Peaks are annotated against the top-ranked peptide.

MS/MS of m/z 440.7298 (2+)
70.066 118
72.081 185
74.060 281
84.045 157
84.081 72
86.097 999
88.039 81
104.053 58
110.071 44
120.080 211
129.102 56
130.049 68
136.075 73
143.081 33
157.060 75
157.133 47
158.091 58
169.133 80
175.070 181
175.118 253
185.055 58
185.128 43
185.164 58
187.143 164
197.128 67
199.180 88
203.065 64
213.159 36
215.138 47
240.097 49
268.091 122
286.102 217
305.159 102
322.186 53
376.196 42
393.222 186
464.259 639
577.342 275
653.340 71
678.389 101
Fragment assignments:
m/z 175.118: y1 +R
m/z 322.186: y2 +F
m/z 393.222: y3 +A
m/z 464.259: y4 +A
m/z 577.342: y5 +L
m/z 678.389: y6 +T
m/z 203.065: b2 +DS
m/z 158.091: y1-NH3
m/z 305.159: y2-NH3
m/z 376.196: y3-NH3
m/z 185.055: b2-H2O
m/z 286.102: b3-H2O
m/z 88.039: a1
m/z 175.070: a2
m/z 143.081: int. AA
m/z 157.133: int. LA-CO
m/z 185.128: int. LA
m/z 187.143: int. TL-CO
m/z 197.128: int. TL-H2O
m/z 215.138: int. TL
m/z 74.060: imm. T
m/z 86.097: imm. L/I
m/z 120.080: imm. F
Suggested sequence: DSTLAAFR
Confidence in the match: firm
PTMs: none; Molecular formula: C38H61N11O13; Calculated mass: 879.4450 Da; Mass error: +0.0 ppm; Matched intensity: 75%; Backbone bonds with an ion: 6 of 7; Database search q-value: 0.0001; Source protein: RNA helicase (PHATRDRAFT_27821, B7G0R3); Residues: 475-482; Protein's organism: Phaeodactylum tricornutum; Precursor neutral mass: 879.445 Da; Stretches of unproven order: D1-S2

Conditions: The analysed material came from Phaeodactylum tricornutum. Proteolysis: trypsin. Analysis was carried out on Q Exactive Plus.